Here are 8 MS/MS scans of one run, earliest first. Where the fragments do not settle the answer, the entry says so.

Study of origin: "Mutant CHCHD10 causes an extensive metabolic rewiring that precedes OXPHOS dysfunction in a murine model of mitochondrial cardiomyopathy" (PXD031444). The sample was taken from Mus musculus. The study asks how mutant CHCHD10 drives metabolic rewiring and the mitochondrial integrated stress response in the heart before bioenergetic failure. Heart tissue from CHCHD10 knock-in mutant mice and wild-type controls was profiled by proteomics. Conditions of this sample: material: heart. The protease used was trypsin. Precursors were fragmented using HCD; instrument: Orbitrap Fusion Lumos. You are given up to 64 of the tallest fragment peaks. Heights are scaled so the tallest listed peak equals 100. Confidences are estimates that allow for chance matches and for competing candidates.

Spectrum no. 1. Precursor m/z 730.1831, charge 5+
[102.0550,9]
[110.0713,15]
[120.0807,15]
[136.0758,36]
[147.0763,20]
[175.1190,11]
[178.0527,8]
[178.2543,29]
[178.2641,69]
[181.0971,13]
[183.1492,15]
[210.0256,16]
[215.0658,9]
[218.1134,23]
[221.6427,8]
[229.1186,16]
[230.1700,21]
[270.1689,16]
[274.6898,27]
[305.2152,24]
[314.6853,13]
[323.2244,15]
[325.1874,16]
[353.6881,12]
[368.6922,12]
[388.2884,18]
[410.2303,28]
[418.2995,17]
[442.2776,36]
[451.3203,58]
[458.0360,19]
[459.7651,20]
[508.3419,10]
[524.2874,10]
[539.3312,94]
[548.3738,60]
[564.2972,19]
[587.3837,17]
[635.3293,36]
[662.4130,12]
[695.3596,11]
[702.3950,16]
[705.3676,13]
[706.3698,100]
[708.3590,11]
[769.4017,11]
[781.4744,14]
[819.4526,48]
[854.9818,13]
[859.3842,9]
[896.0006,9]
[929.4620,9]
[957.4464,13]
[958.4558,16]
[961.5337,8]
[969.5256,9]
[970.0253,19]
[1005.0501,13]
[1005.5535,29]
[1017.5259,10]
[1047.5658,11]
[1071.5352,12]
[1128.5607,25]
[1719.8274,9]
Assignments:
- y1+ +R, 175.1190
- y4+ +PLG, 442.2776
- y4++, 221.6427
- y5+ +P, 539.3312
- y5++, 270.1689
- y6+ +Y, 702.3950
- b3+ +[+304.2071]-SGD, 564.2972
- b4+ +A, 635.3293
- b5+ +A, 706.3698
- b6+ +I, 819.4526
- b8+ +VE, 1047.5658
- y15-CH4SO+, 1719.8274
- y17-NH3++, 1128.5607
- internal PGK[+304.2071], 587.3837
- E immonium, 102.0550
- F immonium, 120.0807
- Y immonium, 136.0758
- whole tag, 305.2152
Interpretation: [+304.2071]-SGDAAIVEMVPGK[+304.2071]PM[+15.9949]C[+57.0215]VESFSQYPPLGR
Confidence: 50%
Alternative assignments: [+304.2071]-SGDAAIVEM[+15.9949]VPGK[+304.2071]PMC[+57.0215]VESFSQYPPLGR (prob. 35%)

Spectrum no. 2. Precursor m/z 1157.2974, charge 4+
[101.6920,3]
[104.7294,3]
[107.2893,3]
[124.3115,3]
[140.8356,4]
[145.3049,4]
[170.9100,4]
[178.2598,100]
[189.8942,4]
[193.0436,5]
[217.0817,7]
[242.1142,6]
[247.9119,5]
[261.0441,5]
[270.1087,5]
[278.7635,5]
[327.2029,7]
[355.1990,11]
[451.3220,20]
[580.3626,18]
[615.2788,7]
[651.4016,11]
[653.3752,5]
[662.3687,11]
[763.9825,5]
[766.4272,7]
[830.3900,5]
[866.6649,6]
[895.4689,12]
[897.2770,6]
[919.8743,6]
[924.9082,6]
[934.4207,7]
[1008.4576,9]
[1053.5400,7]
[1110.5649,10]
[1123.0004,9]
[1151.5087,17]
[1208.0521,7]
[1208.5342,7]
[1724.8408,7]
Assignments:
- y1+ +K[+304.2071], 451.3220
- y2+ +E, 580.3626
- y3+ +A, 651.4016
- y4+ +D, 766.4272
- y5+ +E, 895.4689
- y7+ +SA, 1053.5400
- y8+ +G, 1110.5649
- y14+, 1724.8408
- b3+ +[+304.2071]-LED, 662.3687
- b13++, 934.4207
- b16++ +FTE, 1123.0004
- b17++ +G, 1151.5087
- b18++ +L, 1208.0521
- internal PSG, 242.1142
- internal LPSG, 355.1990
- internal PSGLME, 615.2788
Interpretation: [+304.2071]-LEDQM[+15.9949]QEDREEGSFTEGLSEASLPSGLMEGSAEDAEK[+304.2071]
Confidence: 90%

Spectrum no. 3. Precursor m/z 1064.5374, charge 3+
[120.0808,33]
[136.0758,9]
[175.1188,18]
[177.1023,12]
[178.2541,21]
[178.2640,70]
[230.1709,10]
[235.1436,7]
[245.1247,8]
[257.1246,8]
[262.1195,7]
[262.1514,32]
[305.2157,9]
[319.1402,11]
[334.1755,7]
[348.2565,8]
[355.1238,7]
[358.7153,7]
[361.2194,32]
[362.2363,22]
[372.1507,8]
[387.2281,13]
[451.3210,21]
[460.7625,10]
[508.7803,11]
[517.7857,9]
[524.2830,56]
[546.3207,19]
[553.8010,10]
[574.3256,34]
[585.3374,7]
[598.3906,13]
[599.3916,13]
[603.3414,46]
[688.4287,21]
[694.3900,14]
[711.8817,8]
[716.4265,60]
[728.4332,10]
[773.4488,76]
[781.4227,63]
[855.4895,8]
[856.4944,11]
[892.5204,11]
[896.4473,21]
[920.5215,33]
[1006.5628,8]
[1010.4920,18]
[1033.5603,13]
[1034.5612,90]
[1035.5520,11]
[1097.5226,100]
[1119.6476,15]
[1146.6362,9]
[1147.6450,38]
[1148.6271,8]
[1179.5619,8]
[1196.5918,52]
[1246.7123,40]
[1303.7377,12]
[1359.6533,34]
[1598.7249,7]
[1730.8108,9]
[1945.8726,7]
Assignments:
- y1+ +R, 175.1188
- y2+ +S, 262.1514
- y3+ +V, 361.2194
- y4+ +Y, 524.2830
- y6+ +GI, 694.3900
- y7+ +S, 781.4227
- y8+ +D, 896.4473
- y9+ +N, 1010.4920
- y10+ +S, 1097.5226
- y11+ +V, 1196.5918
- y12+ +Y, 1359.6533
- y15+ +DQQ, 1730.8108
- b1+ +[+304.2071]-G, 362.2363
- b3+ +PS, 546.3207
- b4+ +G, 603.3414
- b5+ +L, 716.4265
- b6+ +G, 773.4488
- b7+ +F, 920.5215
- b8+ +N, 1034.5612
- b9+ +I, 1147.6450
- b10+ +V, 1246.7123
- b11+ +G, 1303.7377
- y2-NH3+, 245.1247
- y11-NH3+, 1179.5619
- b4-H2O+, 585.3374
- a5+, 688.4287
- a7+, 892.5204
- a8+, 1006.5628
- a9+, 1119.6476
- internal QQ, 257.1246
- internal FN, 262.1195
- internal GFN, 319.1402
- internal GIY, 334.1755
- internal DQQ, 372.1507
- F immonium, 120.0808
- Y immonium, 136.0758
- whole tag, 305.2157
Interpretation: [+304.2071]-GPSGLGFNIVGGTDQQYVSNDSGIYVSR
Confidence: 99%

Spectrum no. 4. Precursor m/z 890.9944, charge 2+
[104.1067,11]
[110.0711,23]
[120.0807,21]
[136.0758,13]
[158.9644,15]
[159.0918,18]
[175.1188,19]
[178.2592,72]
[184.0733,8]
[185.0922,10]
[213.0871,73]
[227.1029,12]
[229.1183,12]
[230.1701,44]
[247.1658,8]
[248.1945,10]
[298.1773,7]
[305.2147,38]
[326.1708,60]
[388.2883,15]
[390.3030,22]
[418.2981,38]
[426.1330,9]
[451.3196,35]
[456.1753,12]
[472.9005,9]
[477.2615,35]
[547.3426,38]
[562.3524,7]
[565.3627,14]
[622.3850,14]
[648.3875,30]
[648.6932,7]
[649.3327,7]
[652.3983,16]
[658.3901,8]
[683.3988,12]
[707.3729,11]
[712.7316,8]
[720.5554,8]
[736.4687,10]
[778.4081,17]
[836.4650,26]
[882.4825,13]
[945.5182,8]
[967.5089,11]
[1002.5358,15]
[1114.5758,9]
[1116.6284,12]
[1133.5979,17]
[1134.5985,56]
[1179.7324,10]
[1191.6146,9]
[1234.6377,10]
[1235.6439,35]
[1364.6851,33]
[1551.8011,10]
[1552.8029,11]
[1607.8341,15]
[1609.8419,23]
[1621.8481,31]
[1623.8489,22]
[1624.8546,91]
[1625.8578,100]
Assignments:
- y1+ +R, 175.1188
- y8+, 836.4650
- y11+ +PAE, 1133.5979
- y12+ +T, 1234.6377
- b1+ +[+304.2071]-L, 418.2981
- b2+ +E, 547.3426
- b3+ +T, 648.3875
- b6+ +PAE, 945.5182
- b7+ +G, 1002.5358
- y6-NH3+, 649.3327
- a1+, 390.3030
- precursor-NH3++, 882.4825
- F immonium, 120.0807
- whole tag, 305.2147
Interpretation: [+304.2071]-LETPAEGLFSSLGR
Confidence: 90%

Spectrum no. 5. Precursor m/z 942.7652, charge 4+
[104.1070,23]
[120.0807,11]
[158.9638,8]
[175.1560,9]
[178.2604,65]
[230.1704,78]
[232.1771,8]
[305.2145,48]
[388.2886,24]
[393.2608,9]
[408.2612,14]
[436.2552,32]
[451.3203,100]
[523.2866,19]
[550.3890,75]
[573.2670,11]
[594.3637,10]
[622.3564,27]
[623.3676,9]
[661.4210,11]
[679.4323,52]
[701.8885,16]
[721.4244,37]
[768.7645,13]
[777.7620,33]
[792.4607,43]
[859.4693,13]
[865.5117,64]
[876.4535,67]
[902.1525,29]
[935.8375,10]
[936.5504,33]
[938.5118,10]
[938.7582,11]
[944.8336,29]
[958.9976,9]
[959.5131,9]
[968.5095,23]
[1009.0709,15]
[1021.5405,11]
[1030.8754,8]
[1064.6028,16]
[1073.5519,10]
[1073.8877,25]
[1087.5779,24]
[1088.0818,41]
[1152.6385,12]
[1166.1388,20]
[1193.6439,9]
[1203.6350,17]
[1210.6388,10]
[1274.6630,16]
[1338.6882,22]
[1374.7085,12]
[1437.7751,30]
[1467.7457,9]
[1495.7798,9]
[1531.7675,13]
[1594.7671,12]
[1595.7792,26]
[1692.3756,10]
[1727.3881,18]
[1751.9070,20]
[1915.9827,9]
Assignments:
- y1+ +K[+304.2071], 451.3203
- y2+ +V, 550.3890
- y3+ +E, 679.4323
- y4+ +W, 865.5117
- y5+ +A, 936.5504
- y6+ +Q, 1064.6028
- y7+ +E, 1193.6439
- y9+ +PF, 1437.7751
- y11++ +FK[+304.2071], 1009.0709
- b1+ +[+304.2071]-M, 436.2552
- b2+ +S, 523.2866
- b3+ +V, 622.3564
- b4+ +V, 721.4244
- b5+ +A, 792.4607
- b10++, 701.8885
- b13+ +YAD, 1751.9070
- b13++, 876.4535
- b15++ +FK[+304.2071], 1166.1388
- b15+++, 777.7620
- b18+++ +PFE, 902.1525
- b19+++ +Q, 944.8336
- b20+++ +A, 968.5095
- b22+++ +WE, 1073.5519
- y3-H2O+, 661.4210
- a1+, 408.2612
- a3+, 594.3637
- precursor-NH3++++, 938.5118
- internal PFEQA, 573.2670
- F immonium, 120.0807
- whole tag, 305.2145
- precursor-NH3++++ isotope, 938.7582
- b22+++ isotope, 1073.8877
Interpretation: [+304.2071]-MSVVAPVREEYADFK[+304.2071]PFEQAWEVK[+304.2071]
Confidence: 99%

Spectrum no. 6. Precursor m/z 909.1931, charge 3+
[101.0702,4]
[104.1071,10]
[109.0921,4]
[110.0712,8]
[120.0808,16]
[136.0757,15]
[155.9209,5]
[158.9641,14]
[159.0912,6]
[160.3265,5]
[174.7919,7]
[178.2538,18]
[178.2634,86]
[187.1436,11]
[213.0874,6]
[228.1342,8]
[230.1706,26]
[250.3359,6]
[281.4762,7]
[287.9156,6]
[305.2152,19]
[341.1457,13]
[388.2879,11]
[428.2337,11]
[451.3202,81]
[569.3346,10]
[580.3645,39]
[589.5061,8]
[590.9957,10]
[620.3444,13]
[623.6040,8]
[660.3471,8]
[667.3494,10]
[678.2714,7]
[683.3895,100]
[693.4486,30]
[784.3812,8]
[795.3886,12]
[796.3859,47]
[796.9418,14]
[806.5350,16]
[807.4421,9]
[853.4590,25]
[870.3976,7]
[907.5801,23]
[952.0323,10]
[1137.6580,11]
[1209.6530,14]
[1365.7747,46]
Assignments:
- y1+ +K[+304.2071], 451.3202
- y2+ +E, 580.3645
- y3+ +L, 693.4486
- y4+ +L, 806.5350
- y5+ +T, 907.5801
- b7+, 1137.6580
- b7++, 569.3346
- b9+ +LD, 1365.7747
- b9++, 683.3895
- b12++ +PEN, 853.4590
- internal DP, 213.0874
- internal NL, 228.1342
- internal PEN, 341.1457
- Y immonium, 136.0757
- whole tag, 305.2152
Interpretation: [+304.2071]-AREYLISLDPENLTLLEK[+304.2071]
Confidence: 90%

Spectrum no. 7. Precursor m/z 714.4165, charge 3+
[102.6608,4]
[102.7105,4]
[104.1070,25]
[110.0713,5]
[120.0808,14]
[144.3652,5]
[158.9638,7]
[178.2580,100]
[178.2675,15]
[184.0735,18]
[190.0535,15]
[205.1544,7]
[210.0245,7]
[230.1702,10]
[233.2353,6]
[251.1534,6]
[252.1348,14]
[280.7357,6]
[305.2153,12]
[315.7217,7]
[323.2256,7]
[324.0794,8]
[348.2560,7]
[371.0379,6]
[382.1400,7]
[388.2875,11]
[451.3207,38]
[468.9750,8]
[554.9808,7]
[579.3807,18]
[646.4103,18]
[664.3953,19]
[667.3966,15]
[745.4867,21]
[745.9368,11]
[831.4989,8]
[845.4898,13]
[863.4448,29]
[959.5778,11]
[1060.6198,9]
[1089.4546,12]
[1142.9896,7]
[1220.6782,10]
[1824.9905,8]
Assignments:
- y1+ +K[+304.2071], 451.3207
- y3+ +DT, 667.3966
- b3+ +[+304.2071]-DLL, 646.4103
- b4+ +V, 745.4867
- b6+ +VD, 959.5778
- b7+ +T, 1060.6198
- F immonium, 120.0808
- whole tag, 305.2153
Interpretation: [+304.2071]-DLLVVDTPGLFDTK[+304.2071]
Confidence: 90%

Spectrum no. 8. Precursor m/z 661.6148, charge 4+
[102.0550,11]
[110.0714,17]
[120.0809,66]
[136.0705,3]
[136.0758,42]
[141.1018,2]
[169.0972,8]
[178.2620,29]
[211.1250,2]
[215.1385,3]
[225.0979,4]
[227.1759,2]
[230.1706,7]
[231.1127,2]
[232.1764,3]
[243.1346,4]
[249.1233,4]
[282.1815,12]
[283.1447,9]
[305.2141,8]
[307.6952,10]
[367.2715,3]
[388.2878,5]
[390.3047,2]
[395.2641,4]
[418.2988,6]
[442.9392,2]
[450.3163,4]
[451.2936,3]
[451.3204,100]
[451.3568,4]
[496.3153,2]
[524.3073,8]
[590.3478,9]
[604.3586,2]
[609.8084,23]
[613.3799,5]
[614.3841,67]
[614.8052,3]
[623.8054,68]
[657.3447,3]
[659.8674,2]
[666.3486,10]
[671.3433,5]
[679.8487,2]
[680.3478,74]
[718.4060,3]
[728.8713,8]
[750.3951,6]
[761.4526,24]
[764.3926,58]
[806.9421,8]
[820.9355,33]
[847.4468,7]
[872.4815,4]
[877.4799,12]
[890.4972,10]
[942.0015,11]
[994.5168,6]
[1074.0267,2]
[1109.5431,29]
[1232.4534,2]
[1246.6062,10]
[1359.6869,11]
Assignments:
- y1+ +K[+304.2071], 451.3204
- y2+ +Y, 614.3841
- y2++, 307.6952
- y3+ +F, 761.4526
- y4+ +E, 890.4972
- b1+ +[+304.2071]-I, 418.2988
- b3+ +GD, 590.3478
- b4+ +Q, 718.4060
- b5+ +E, 847.4468
- b6+ +F, 994.5168
- b7+ +D, 1109.5431
- b8+ +H, 1246.6062
- b8++, 623.8054
- b9+ +L, 1359.6869
- b9++, 680.3478
- b10++ +P, 728.8713
- b11++ +A, 764.3926
- b12++ +L, 820.9355
- b13++ +L, 877.4799
- b14++ +E, 942.0015
- y4-H2O+, 872.4815
- b8-H2O++, 614.8052
- b9-H2O++, 671.3433
- a1+, 390.3047
- internal PA-CO, 141.1018
- internal PA, 169.0972
- internal LE-CO, 215.1385
- internal LL, 227.1759
- internal LE, 243.1346
- internal LPA, 282.1815
- internal LPAL, 395.2641
- internal PALLE, 524.3073
- E immonium, 102.0550
- H immonium, 110.0714
- F immonium, 120.0809
- Y immonium, 136.0758
- whole tag, 305.2141
Interpretation: [+304.2071]-IGDQEFDHLPALLEFYK[+304.2071]
Confidence: 99%